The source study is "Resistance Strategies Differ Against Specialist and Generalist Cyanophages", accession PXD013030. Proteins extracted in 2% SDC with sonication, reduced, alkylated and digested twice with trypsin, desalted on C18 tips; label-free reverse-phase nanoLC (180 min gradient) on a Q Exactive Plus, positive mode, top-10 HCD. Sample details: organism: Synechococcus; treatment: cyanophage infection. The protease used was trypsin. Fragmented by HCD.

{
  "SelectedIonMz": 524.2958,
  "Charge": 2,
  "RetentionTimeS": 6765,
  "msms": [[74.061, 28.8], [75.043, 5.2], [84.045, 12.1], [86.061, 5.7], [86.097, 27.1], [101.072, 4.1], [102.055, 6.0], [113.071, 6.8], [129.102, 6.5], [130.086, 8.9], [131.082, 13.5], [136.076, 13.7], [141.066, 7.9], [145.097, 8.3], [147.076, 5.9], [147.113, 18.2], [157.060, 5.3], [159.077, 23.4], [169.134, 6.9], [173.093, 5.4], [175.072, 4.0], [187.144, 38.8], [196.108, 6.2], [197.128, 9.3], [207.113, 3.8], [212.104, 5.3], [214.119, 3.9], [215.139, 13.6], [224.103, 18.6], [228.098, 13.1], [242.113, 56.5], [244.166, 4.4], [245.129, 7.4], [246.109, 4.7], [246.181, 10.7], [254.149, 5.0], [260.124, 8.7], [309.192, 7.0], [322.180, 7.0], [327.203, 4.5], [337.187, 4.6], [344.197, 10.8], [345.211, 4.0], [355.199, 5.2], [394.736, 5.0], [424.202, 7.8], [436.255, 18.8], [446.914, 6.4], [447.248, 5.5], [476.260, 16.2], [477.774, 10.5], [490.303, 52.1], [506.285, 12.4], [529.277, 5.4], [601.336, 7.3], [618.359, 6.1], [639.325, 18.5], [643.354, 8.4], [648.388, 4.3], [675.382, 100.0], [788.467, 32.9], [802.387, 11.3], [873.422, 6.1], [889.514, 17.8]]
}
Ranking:
- GTTLGQPFVK (0.99)
Mods: none; Elemental formula: C48H78N12O14; Calculated mass: 1046.5760 Da; Intensity explained: 66%; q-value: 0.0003; Precursor neutral mass: 1046.577 Da
Peak identities:
- 74.061: Imm-T
- 84.045: Imm-Q-NH3
- 86.097: Imm-L/I
- 101.072: Imm-Q
- 129.102: y1-H2O
- 130.086: y1-NH3
- 131.082: a2
- 141.066: b2-H2O
- 147.113: y1
- 159.077: b2
- 187.144: int TL-CO
- 197.128: int TL-H2O
- 215.139: int TL
- 242.113: b3-H2O
- 245.129: int PF
- 246.181: y2
- 260.124: b3
- 344.197: int PFV
- 355.199: b4-H2O
- 394.736: y7²⁺
- 436.255: y8-H2O²⁺
- 490.303: y4
- 601.336: y5-NH3
- 618.359: y5
- 675.382: y6
- 788.467: y7
- 889.514: y8